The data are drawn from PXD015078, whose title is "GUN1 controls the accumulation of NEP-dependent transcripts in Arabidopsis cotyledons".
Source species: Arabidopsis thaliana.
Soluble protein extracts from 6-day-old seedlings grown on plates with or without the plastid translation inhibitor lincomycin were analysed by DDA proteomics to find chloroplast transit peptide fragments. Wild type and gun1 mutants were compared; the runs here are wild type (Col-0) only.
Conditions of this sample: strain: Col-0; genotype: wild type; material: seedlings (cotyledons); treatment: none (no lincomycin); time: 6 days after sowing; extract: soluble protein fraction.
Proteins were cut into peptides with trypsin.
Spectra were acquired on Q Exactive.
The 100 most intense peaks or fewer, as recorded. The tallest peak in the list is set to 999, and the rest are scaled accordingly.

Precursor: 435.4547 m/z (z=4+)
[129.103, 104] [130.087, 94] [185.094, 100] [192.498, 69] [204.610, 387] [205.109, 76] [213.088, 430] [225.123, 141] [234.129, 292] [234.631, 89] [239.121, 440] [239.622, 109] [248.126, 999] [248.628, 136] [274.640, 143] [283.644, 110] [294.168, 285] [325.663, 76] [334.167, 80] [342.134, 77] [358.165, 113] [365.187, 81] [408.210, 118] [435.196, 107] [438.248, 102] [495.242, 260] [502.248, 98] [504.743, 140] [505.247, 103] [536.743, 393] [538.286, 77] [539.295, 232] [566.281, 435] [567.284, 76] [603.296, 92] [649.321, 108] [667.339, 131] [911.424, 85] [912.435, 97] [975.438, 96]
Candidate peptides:
- RHNSATPDEQTHM[Oxidation]AK (prob. 99%)
Modifications: oxidation on M13; Calculated monoisotopic mass: 1737.7853 Da; Bond coverage: 9 of 14; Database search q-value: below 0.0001; Measured neutral mass: 1737.790 Da
Assignments: y1-H2O+ (129.103), y1-NH3+ (130.087), PD-CO internal (185.094), b3++ (204.610), PD internal (213.088), b4-H2O++ (239.121), b4-H2O++ 13C (239.622), b4++ (248.126), b4++ 13C (248.628), b5-H2O++ (274.640), b5++ (283.644), b2+ (294.168), b6++ (334.167), PDE internal (342.134), y9+++ (358.165), y3+ (365.187), b3+ (408.210), y4-CH4SO+ (438.248), b4+ (495.242), y4+ (502.248), y9-CH4SO++ (504.743), y9-CH4SO++ 13C (505.247), y9++ (536.743), a5+ (538.286), y5-CH4SO+ (539.295), b5+ (566.281), b5+ 13C (567.284), y5+ (603.296), b6-H2O+ (649.321), b6+ (667.339), y8-CH4SO+ (911.424), y8-CH4SO+ 13C (912.435), y8+ (975.438)